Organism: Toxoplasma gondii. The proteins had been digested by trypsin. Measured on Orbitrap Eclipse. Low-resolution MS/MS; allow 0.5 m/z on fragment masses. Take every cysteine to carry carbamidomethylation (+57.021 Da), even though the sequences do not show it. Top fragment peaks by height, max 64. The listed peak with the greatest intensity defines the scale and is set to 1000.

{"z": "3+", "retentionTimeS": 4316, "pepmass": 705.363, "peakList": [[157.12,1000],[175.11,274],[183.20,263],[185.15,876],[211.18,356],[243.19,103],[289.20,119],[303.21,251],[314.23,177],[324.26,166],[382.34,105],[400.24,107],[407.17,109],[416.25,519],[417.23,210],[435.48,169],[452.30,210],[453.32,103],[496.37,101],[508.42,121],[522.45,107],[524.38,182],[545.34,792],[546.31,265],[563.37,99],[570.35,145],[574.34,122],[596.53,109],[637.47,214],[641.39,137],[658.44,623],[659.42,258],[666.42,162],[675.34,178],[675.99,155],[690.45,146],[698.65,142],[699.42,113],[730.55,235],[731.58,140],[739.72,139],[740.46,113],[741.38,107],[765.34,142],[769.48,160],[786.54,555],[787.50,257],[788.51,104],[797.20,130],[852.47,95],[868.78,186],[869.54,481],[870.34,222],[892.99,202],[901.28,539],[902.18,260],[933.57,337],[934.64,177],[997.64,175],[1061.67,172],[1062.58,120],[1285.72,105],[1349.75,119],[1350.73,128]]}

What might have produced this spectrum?
ALEPLLQCQQM(ox)QLELQR, 99%

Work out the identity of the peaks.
{"157.12": "y1-H2O or a2", "175.11": "y1", "185.15": "b2", "303.21": "y2", "314.23": "b3", "416.25": "y3", "496.37": "a5", "522.45": "y8-H2O^2", "524.38": "b5", "545.34": "y4", "546.31": "y4+i", "637.47": "b6", "641.39": "y5-NH3", "658.44": "y5", "659.42": "y5+i", "675.34": "y10^2", "730.55": "y11-H2O^2", "739.72": "y11^2", "769.48": "y6-NH3", "786.54": "y6", "787.50": "y6+i", "852.47": "y13^2", "901.28": "y14^2", "933.57": "y7", "934.64": "y7+i", "1061.67": "y8", "1062.58": "y8+i", "1349.75": "y10"}

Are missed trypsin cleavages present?
No, none.